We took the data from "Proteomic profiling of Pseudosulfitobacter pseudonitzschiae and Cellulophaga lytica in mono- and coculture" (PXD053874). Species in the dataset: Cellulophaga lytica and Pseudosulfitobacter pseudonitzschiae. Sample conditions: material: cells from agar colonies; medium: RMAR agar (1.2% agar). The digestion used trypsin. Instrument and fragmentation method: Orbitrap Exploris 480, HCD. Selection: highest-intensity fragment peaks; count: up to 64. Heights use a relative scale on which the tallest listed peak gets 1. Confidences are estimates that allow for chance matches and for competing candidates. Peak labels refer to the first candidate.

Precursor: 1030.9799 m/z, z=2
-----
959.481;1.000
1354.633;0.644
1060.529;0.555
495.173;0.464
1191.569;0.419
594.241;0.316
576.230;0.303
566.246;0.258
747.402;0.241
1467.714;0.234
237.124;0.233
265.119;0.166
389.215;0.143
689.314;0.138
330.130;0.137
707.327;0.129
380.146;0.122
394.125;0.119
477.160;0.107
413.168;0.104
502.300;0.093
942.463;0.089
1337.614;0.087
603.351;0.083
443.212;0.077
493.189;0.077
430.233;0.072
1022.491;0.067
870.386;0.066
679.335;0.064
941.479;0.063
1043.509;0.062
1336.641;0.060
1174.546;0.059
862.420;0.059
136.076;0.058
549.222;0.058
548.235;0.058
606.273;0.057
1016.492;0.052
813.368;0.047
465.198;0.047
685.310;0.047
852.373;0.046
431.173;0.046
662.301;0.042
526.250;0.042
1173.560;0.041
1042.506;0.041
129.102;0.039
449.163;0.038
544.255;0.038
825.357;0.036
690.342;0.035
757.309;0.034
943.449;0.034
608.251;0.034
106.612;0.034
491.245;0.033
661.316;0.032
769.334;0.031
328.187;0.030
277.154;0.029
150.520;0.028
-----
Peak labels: y3 at 389.22; y4 at 502.30; y5 at 603.35; y7 at 747.40; y8 at 862.42; y9 at 959.48; y10 at 1060.53; y11 at 1191.57; y12 at 1354.63; y13 at 1467.71; b2 at 265.12; b3 at 380.15; b4 at 495.17; b5 at 594.24; b6 at 707.33; b7 at 870.39; y1-H2O at 129.10; y9-NH3 at 942.46; y10-NH3 at 1043.51; y11-H2O at 1173.56; y11-NH3 at 1174.55; y12-NH3 at 1337.61; b4-H2O at 477.16; b5-H2O at 576.23; b6-H2O at 689.31; b7-H2O at 852.37; a2 at 237.12; a5 at 566.25; a6 at 679.34; int(IY) at 277.15; int(DVI) at 328.19; int(DDV) at 330.13; int(YDD) at 394.13; int(DDVI) at 443.21; immonium Y at 136.08
Possible sequences:
1) TYDDVIYMTPDGSTLNQK: 99%
Molecular formula: C89H137N21O33S
Theoretical neutral mass: 2059.9408 Da
Mass error: +2.1 ppm
Explained intensity: 83%
Protein's organism: Cellulophaga lytica
Precursor neutral mass: 2059.945 Da
Order not shown by the fragments: T1-Y2, G12-S13, N16-K18